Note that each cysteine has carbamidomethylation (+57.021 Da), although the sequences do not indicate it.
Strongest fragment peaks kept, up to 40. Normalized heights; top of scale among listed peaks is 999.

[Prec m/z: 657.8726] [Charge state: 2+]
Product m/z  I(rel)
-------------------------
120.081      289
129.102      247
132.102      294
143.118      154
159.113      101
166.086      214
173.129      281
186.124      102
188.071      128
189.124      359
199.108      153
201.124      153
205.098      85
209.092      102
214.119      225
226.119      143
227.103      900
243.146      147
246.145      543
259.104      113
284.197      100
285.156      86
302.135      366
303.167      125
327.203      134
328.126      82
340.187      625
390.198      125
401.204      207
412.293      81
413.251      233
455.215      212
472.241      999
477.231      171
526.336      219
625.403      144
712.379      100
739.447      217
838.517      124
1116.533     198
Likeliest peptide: NKGLIVNVSSGGGL
Assignment confidence: secure
Other contenders: none close
Calculated monoisotopic mass: 1313.7303 Da
Share of listed intensity explained: 36%
Cleavages seen: 11 of 13
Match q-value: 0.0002
Source protein: Dehydrogenase/reductase SDR family member 1 (dhs-9, Q9N538)
Protein positions: 150-163
Organism: Caenorhabditis elegans
Assigned peaks:
y(1)	132.102
y(2)	189.124
b(2)-NH3	226.119
b(2)	243.146
y(3)	246.145
internal SGGG	259.104
internal GLI	284.197
y(4)-H2O	285.156
y(4)	303.167
internal IVN	327.203
y(5)	390.198
internal KGLI	412.293
b(4)	413.251
y(6)	477.231
b(5)	526.336
b(6)	625.403
b(7)	739.447
b(8)	838.517

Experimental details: The sample was prepared from Caenorhabditis elegans. Sample details: strain: syp-4::ha(ie29); gfp::cosa-1(meIs8); genotype: HA-tagged SYP-4, GFP-tagged COSA-1; material: meiotic nuclei from germline; time: young adult (48 hours after L1); medium: peptone-enriched nematode growth medium with E. coli OP50; treatment: bait: anti-HA antibody (SYP-4::HA); extract: anti-HA immunoprecipitation, in-gel digestion. Digestion was done with chymotrypsin.